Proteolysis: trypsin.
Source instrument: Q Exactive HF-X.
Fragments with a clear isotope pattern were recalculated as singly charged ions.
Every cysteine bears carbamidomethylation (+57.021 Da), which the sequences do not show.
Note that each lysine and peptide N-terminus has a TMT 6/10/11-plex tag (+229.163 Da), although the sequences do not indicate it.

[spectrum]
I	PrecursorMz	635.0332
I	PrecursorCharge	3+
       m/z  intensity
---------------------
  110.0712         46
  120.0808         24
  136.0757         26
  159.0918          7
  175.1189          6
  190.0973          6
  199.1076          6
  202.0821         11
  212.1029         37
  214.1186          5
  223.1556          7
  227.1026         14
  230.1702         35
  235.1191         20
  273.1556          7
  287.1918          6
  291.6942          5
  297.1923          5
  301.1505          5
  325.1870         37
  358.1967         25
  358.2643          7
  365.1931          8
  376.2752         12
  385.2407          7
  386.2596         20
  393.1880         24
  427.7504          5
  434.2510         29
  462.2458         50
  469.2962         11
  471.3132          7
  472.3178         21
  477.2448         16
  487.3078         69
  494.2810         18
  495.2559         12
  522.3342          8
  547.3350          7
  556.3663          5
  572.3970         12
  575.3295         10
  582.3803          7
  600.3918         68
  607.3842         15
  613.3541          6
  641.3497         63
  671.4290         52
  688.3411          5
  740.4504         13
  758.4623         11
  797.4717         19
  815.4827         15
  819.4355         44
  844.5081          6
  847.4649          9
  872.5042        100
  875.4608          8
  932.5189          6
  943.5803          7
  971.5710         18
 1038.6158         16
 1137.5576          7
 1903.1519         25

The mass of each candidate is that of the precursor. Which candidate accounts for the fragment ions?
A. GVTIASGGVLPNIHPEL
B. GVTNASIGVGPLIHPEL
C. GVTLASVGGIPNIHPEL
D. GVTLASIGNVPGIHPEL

A. b and y ions that find a matching peak: 13 for A, 6 for B, 11 for C and 8 for D.

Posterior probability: 99%
Peak annotations: 358.1967 is y3; 495.2559 is y4; 819.4355 is y7; 932.5189 is y8; 287.1918 is b1; 386.2596 is b2; 487.3078 is b3; 600.3918 is b4; 671.4290 is b5; 758.4623 is b6; 815.4827 is b7; 872.5042 is b8; 971.5710 is b9; 477.2448 is y4-H2O; 469.2962 is b3-H2O; 582.3803 is b4-H2O; 740.4504 is b6-H2O; 797.4717 is b7-H2O; 358.2643 is a2; 572.3970 is a4; 844.5081 is a8; 943.5803 is a9; 199.1076 is internal PE-CO; 202.0821 is internal SGG; 212.1029 is internal PN; 214.1186 is internal GGV; 227.1026 is internal PE; 235.1191 is internal HP; 301.1505 is internal SGGV; 325.1870 is internal LPN; 365.1931 is internal NIH; 462.2458 is internal PNIH; 688.3411 is internal PNIHPE; 110.0712 is H immonium; 230.1702 is whole tag